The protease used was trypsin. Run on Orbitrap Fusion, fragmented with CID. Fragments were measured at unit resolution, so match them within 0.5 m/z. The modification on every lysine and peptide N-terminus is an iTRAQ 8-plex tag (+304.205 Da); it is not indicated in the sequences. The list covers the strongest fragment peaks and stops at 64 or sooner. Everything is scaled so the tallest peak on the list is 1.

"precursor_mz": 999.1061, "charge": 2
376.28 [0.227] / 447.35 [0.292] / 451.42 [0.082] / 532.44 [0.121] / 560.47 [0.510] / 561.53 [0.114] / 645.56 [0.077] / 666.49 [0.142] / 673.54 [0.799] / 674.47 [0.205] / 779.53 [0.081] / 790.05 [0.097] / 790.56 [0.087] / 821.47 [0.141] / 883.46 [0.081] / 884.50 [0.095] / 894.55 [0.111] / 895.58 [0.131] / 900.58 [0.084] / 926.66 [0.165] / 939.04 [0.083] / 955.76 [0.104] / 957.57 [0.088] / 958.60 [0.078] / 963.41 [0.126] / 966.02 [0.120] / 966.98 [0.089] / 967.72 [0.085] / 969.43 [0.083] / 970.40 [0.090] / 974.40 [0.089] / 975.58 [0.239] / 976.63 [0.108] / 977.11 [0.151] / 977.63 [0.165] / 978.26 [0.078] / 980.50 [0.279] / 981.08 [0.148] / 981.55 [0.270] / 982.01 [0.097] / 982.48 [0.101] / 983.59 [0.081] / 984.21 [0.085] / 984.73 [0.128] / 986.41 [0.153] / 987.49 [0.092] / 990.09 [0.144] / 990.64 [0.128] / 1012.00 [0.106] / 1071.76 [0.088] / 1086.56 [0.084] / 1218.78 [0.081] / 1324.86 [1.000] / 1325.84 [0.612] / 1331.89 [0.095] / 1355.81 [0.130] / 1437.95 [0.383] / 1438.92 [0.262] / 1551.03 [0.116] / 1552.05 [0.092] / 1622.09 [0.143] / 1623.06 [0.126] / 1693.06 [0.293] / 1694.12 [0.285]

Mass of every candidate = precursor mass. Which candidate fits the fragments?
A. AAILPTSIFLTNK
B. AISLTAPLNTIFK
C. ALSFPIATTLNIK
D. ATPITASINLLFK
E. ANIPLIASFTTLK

A - AAILPTSIFLTNK. How many b and y ions match? 16 for A, 7 for B, 4 for C, 4 for D and 5 for E.

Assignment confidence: firm
Ion assignments:
* 376.28 = b(1)
* 447.35 = b(2)
* 451.42 = y(1)
* 532.44 = a(3)
* 560.47 = b(3)
* 561.53 = b(3) isotope
* 645.56 = a(4)
* 666.49 = y(3)
* 673.54 = b(4)
* 674.47 = b(4) isotope
* 779.53 = y(4)
* 926.66 = y(5)
* 990.09 = precursor-H2O 2+
* 1071.76 = b(8)
* 1218.78 = b(9)
* 1324.86 = y(9)
* 1325.84 = y(9) isotope
* 1331.89 = b(10)
* 1437.95 = y(10)
* 1438.92 = y(10) isotope
* 1551.03 = y(11)
* 1552.05 = y(11) isotope
* 1622.09 = y(12)
* 1623.06 = y(12) isotope